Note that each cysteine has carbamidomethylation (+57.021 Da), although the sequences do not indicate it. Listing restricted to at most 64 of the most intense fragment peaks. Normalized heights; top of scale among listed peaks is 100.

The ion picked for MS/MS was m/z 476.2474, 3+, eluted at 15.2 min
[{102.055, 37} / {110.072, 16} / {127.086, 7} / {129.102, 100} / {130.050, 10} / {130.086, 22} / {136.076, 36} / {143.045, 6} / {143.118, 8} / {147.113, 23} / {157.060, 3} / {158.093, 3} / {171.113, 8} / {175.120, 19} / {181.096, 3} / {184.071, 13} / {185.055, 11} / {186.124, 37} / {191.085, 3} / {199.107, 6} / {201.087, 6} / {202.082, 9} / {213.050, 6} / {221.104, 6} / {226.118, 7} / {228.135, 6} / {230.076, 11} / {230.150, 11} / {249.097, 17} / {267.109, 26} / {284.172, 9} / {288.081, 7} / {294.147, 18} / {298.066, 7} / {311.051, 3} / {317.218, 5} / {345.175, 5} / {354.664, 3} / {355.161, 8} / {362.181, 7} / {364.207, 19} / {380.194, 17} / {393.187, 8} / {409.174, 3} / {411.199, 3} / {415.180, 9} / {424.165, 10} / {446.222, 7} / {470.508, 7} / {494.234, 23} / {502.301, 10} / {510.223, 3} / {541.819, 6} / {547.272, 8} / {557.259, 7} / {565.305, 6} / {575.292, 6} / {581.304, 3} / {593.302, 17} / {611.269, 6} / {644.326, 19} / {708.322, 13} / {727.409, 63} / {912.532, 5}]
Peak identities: 147.11 [y1 +K]; 317.22 [y3 +GL]; 502.30 [y5 +NA]; 727.41 [y7 +PQ]; 364.21 [y7^2+]; 912.53 [y9 +GK]; 541.82 [y11^2+ +GL]; 230.08 [b2 +ND]; 129.10 [y1-18]; 130.09 [y1-17]; 213.05 [b2-17]; 202.08 [a2]; 228.14 [int GLG]; 288.08 [int DDG]; 411.20 [int PQNA]; 581.30 [int PQNAGL]
Call: NDDGLGKPQNAGLK [99%]
PTMs: none; Formula: C59H99N19O22; Theoretical neutral mass: 1425.7212 Da; Bonds covered: 7 of 13; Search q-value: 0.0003; Species: Phaeodactylum tricornutum; Order taken from the database: N1-D2, G4-L5, G6-K7, P8-Q9, N10-A11, G12-L13

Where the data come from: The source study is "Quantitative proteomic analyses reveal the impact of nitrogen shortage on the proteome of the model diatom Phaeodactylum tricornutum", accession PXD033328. Species sampled: Phaeodactylum tricornutum. Conditions of this sample: strain: Pt1 CCMP2561; material: cells; time: 7 days. Digestion: trypsin. Which instrument and fragmentation? Q Exactive HF and HCD.